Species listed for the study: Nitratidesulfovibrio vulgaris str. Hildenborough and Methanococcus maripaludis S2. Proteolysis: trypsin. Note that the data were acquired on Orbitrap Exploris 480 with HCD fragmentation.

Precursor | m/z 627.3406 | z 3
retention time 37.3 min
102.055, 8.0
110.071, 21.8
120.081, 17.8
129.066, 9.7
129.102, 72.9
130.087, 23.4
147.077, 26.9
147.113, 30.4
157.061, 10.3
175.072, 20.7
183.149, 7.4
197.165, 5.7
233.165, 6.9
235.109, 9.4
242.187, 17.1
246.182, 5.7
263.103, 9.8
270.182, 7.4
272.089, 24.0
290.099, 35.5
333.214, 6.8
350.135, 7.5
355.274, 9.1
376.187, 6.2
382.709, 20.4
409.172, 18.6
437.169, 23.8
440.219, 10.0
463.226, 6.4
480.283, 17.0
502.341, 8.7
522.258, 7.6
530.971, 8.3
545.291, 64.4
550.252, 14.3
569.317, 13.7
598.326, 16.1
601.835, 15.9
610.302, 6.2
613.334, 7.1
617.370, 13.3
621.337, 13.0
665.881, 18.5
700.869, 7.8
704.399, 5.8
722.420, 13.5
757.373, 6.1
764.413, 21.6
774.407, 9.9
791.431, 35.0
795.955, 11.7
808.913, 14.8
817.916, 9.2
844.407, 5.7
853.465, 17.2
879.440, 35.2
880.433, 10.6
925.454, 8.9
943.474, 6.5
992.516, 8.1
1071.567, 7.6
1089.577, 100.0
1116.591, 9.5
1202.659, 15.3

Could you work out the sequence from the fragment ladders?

With m/z 627.3406 and charge 3+, the precursor has a neutral mass of 1879.000 Da.

y ladder (C-terminus first), start = water + proton (19.018):
y1 147.113: +128.095 = K
y2 246.182: +99.069 = V
y3 333.214: +87.032 = S
y4 480.283: +147.069 = F
y6 764.413: +284.130 = a gap consistent with F + H
y7 879.440: +115.027 = D
y8 992.516: +113.076 = L/I
y9 1089.577: +97.061 = P
y10 1202.659: +113.082 = L/I
From the final y ion to the full peptide (MH+): 677.35 = residues not identified by this step

Reading from the N-terminal end, the b series starts at a proton (1.007):
b2 175.072: +174.065 = a gap consistent with A + C, or S + S
b3 290.099: +115.027 = D
b4 437.169: +147.070 = F
b5 550.252: +113.083 = L/I
b7 791.431: +241.179 = a gap consistent with K + L/I
b? 1116.591: +325.160 = residues not identified by this step

Across the two ladders, b 550.252 to the complement of y 1202.659: 128.10 = K

Sequence with mass gaps: (174.065 Da)DFLKLPLD(284.130 Da)FSVK. Mass does not tell L from I, so L stands for either.

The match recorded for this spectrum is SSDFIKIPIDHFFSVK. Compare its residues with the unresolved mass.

174.065 Da is SS, whose residues add up to 174.064.
284.130 Da is HF, whose residues add up to 284.127.
Calculated mass 1878.988 Da; observed 1879.000 Da.

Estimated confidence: 0.99
Interpreted peaks:
- imm H, 110.071
- imm F, 120.081
- y1-H2O, 129.102
- y1-NH3, 130.087
- a2, 147.077
- y1, 147.113
- b2-H2O, 157.061
- b2, 175.072
- int FS, 235.109
- int IK, 242.187
- y2, 246.182
- int DF, 263.103
- b3-H2O, 272.089
- b3, 290.099
- y3, 333.214
- int SDF, 350.135
- int IKI, 355.274
- int DFI, 376.187
- y6++, 382.709
- a4, 409.172
- b4, 437.169
- y7++, 440.219
- y4, 480.283
- int FIKI, 502.341
- a5, 522.258
- y13+++, 530.971
- y9++, 545.291
- b5, 550.252
- y14+++, 569.317
- y15+++, 598.326
- y10++, 601.835
- int PIDHF, 610.302
- p-H2O+++, 621.337
- y11++, 665.881
- b12++, 700.869
- y12++, 722.420
- int PIDHFF, 757.373
- y6, 764.413
- b13++, 774.407
- b7, 791.431
- y13++, 795.955
- b14-H2O++, 808.913
- b14++, 817.916
- y14++, 853.465
- y7, 879.440
- y8, 992.516
- y9-H2O, 1071.567
- y9, 1089.577
- b10, 1116.591
- y10, 1202.659